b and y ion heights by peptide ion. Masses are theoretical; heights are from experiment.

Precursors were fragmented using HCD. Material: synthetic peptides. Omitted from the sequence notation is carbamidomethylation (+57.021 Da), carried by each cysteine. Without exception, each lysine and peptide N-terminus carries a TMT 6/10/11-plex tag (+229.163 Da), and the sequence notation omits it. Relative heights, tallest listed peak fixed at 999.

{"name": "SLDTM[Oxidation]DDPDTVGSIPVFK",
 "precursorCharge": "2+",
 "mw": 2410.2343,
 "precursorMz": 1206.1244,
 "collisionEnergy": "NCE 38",
 "Mz": [317.20, 376.28, 430.29, 523.34, 545.31, 622.41, 646.36, 719.47, 793.40, 832.55, 908.42, 919.58, 976.60, 1023.45, 1075.67, 1176.72, 1235.53, 1388.80],
 "RelativeIntensity": [130, 240, 80, 320, 380, 40, 90, 999, 10, 80, 60, 30, 130, 140, 40, 50, 20, 70],
 "ann": ["b1", "y1", "b2", "y2", "b3", "y3", "b4", "y4", "b5", "y5", "b6", "y6", "y7", "b7", "y8", "y9", "b9", "y11"]}

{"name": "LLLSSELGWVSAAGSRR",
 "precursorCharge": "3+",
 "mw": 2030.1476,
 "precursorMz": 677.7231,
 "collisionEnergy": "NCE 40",
 "Mz": [175.12, 238.14, 273.66, 309.18, 331.22, 343.25, 352.69, 402.23, 456.34, 475.27, 495.27, 523.78, 546.31, 569.42, 580.32, 617.35, 688.36, 704.38, 731.87, 743.49, 788.42, 803.45, 844.96, 872.53, 929.03, 985.61, 989.53, 1042.63, 1046.55, 1159.63, 1228.71, 1288.68],
 "RelativeIntensity": [929, 30, 30, 40, 20, 420, 120, 120, 500, 50, 70, 100, 110, 420, 190, 100, 150, 360, 80, 280, 120, 160, 170, 999, 80, 310, 30, 829, 130, 30, 50, 30],
 "ann": ["y1", "y4²⁺", "y5²⁺", "y6²⁺", "y2", "b1", "y7²⁺", "y8²⁺", "b2", "y4", "y9²⁺", "y10²⁺", "y5", "b3", "y11²⁺", "y6", "y13²⁺", "y7", "y14²⁺", "b5", "y15²⁺", "y8", "y16²⁺", "b6", "b16²⁺", "b7", "y9", "b8", "y10", "y11", "b9", "y12"]}

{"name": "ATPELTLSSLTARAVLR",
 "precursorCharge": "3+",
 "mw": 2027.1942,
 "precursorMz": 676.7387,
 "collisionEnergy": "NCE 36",
 "Mz": [175.12, 288.20, 301.21, 387.27, 393.75, 402.26, 450.29, 458.31, 537.32, 593.87, 628.35, 644.39, 700.93, 741.43, 765.45, 785.95, 813.98, 821.47, 842.48, 864.50, 871.01, 927.55, 955.57, 1042.60, 1073.64],
 "RelativeIntensity": [989, 102, 377, 41, 41, 438, 31, 133, 51, 82, 673, 184, 285, 500, 51, 122, 999, 133, 632, 510, 428, 785, 102, 61, 82],
 "ann": ["y1", "y2", "b1", "y3", "y7²⁺", "b2", "y8²⁺", "y4", "y10²⁺", "y11²⁺", "b4", "y12²⁺", "y13²⁺", "b5", "y14²⁺", "b13²⁺", "y15²⁺", "b14²⁺", "b6", "y16²⁺", "b15²⁺", "b16²⁺", "b7", "b8", "y10"]}

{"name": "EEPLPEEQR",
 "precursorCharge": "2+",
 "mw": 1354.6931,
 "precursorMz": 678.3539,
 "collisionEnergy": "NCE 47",
 "Mz": [175.12, 303.18, 359.21, 432.22, 488.26, 561.26, 585.31, 658.32, 698.39, 771.40, 868.45, 924.49, 997.49],
 "RelativeIntensity": [979, 589, 999, 310, 979, 30, 559, 280, 420, 30, 310, 40, 60],
 "ann": ["y1", "y2", "b1", "y3", "b2", "y4", "b3", "y5", "b4", "y6", "y7", "b6", "y8"]}

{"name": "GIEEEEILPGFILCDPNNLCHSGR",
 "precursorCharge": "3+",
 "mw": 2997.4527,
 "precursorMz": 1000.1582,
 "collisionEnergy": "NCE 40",
 "Mz": [175.12, 232.14, 287.19, 319.17, 400.28, 422.20, 456.23, 527.75, 529.32, 616.26, 658.36, 729.35, 787.40, 843.39, 916.45, 957.43, 1029.53, 1054.48, 1142.61, 1169.51, 1296.69, 1329.54, 1442.63, 1555.71, 1856.85],
 "RelativeIntensity": [30, 30, 40, 70, 80, 20, 70, 20, 140, 80, 180, 40, 340, 50, 999, 40, 400, 619, 210, 40, 20, 60, 60, 10, 20],
 "ann": ["y1", "y2", "b1", "y3", "b2", "y7²⁺", "y4", "y9²⁺", "b3", "y5", "b4", "y6", "b5", "y7", "b6", "y8", "b7", "y9", "b8", "y10", "b10", "y11", "y12", "y13", "y16"]}

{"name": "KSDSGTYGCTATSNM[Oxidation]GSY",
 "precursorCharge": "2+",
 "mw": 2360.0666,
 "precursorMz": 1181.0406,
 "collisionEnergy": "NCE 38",
 "Mz": [182.08, 269.11, 587.43, 707.86, 758.38, 789.49, 793.90, 844.42, 876.52, 887.94, 933.54, 944.96, 1034.59, 1197.65, 1254.67],
 "RelativeIntensity": [110, 100, 539, 440, 689, 999, 619, 350, 220, 270, 150, 390, 350, 280, 250],
 "ann": ["y1", "y2", "b1", "b9²⁺", "b10²⁺", "b3", "b11²⁺", "b12²⁺", "b4", "b13²⁺", "b5", "b14²⁺", "b6", "b7", "b8"]}

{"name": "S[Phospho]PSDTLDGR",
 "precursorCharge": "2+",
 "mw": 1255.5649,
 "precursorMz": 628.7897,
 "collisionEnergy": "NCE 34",
 "Mz": [175.12, 232.14, 347.17, 397.17, 460.25, 561.30, 676.33, 696.28, 763.36, 797.33, 860.41, 1025.44],
 "RelativeIntensity": [120, 999, 30, 410, 20, 260, 30, 100, 20, 20, 310, 100],
 "ann": ["y1", "y2", "y3", "b1", "y4", "y5", "y6", "b4", "y7", "b5", "y8", "b7"]}

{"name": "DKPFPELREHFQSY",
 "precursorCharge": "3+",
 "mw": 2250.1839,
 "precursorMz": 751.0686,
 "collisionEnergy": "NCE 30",
 "Mz": [182.08, 269.11, 345.20, 351.73, 397.17, 400.26, 473.79, 522.32, 586.84, 643.38, 653.31, 702.46, 721.43, 775.38, 785.95, 854.48, 928.02, 954.00, 992.05, 1079.53, 1305.62, 1549.74],
 "RelativeIntensity": [245, 224, 653, 653, 82, 143, 999, 61, 530, 122, 82, 61, 82, 61, 122, 408, 245, 448, 163, 163, 245, 102],
 "ann": ["y1", "y2", "b1", "b2²⁺", "y3", "b3²⁺", "b4²⁺", "b5²⁺", "b6²⁺", "b7²⁺", "y10²⁺", "b2", "b8²⁺", "y12²⁺", "b9²⁺", "b10²⁺", "b11²⁺", "y13²⁺", "b12²⁺", "y8", "y10", "y12"]}

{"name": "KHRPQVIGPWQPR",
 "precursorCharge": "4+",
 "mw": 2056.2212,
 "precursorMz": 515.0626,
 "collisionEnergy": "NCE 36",
 "Mz": [175.12, 272.17, 294.22, 326.55, 342.18, 362.75, 369.24, 370.70, 400.23, 402.26, 439.96, 440.80, 458.96, 489.32, 491.31, 553.35, 586.31, 602.89, 628.38, 659.43, 667.38, 683.36, 687.94, 735.91, 740.38, 829.51, 853.47, 952.54, 1177.65],
 "RelativeIntensity": [799, 340, 40, 90, 160, 60, 230, 40, 230, 290, 140, 70, 669, 60, 110, 330, 480, 350, 130, 150, 60, 370, 779, 120, 999, 130, 320, 90, 130],
 "ann": ["y1", "y2", "b1²⁺", "b4³⁺", "y5²⁺", "b2²⁺", "b5³⁺", "y6²⁺", "y3", "b6³⁺", "b7³⁺", "b3²⁺", "b8³⁺", "b4²⁺", "b9³⁺", "b5²⁺", "y4", "b6²⁺", "b12³⁺", "b7²⁺", "y11²⁺", "y5", "b8²⁺", "y12²⁺", "y6", "b10²⁺", "y7", "y8", "y10"]}

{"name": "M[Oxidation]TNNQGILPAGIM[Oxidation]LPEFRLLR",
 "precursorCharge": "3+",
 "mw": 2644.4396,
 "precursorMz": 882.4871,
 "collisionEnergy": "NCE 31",
 "Mz": [175.12, 279.20, 288.20, 352.73, 377.21, 401.29, 465.78, 478.25, 522.32, 592.30, 652.38, 680.89, 704.46, 706.34, 764.94, 821.48, 891.42, 906.53, 930.55, 970.56, 1004.50, 1027.58, 1043.64, 1084.60, 1117.59, 1123.09, 1135.13, 1190.67, 1236.17, 1285.68, 1360.78, 1528.87],
 "RelativeIntensity": [855, 39, 39, 894, 289, 92, 237, 92, 184, 105, 53, 105, 66, 79, 631, 342, 644, 302, 329, 131, 723, 184, 118, 749, 999, 66, 460, 210, 368, 79, 79, 276],
 "ann": ["y1", "y4²⁺", "y2", "y5²⁺", "b1", "y3", "y7²⁺", "b2", "y8²⁺", "b3", "y10²⁺", "y11²⁺", "y5", "b4", "y13²⁺", "y14²⁺", "b6", "y16²⁺", "y7", "y17²⁺", "b7", "y18²⁺", "y8", "y19²⁺", "b8", "b18²⁺", "y20²⁺", "y9", "b20²⁺", "b10", "y11", "y13"]}

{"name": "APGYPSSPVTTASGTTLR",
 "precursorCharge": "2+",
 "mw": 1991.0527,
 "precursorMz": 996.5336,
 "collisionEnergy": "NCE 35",
 "Mz": [175.12, 288.20, 301.21, 398.26, 455.28, 547.32, 552.31, 618.34, 634.35, 687.86, 705.39, 802.43, 806.44, 846.43, 889.46, 907.48, 1006.55, 1085.58, 1103.61, 1190.64, 1277.67, 1287.68, 1358.72, 1374.72, 1537.79, 1594.81, 1691.86],
 "RelativeIntensity": [360, 60, 999, 30, 200, 40, 50, 430, 60, 30, 120, 60, 110, 90, 160, 170, 40, 90, 430, 130, 170, 50, 40, 889, 60, 110, 859],
 "ann": ["y1", "y2", "b1", "b2", "b3", "y5", "y11²⁺", "b4", "y6", "y14²⁺", "y7", "b6", "y8", "y17²⁺", "b7", "y9", "y10", "b9", "y11", "y12", "y13", "b11", "b12", "y14", "y15", "y16", "y17"]}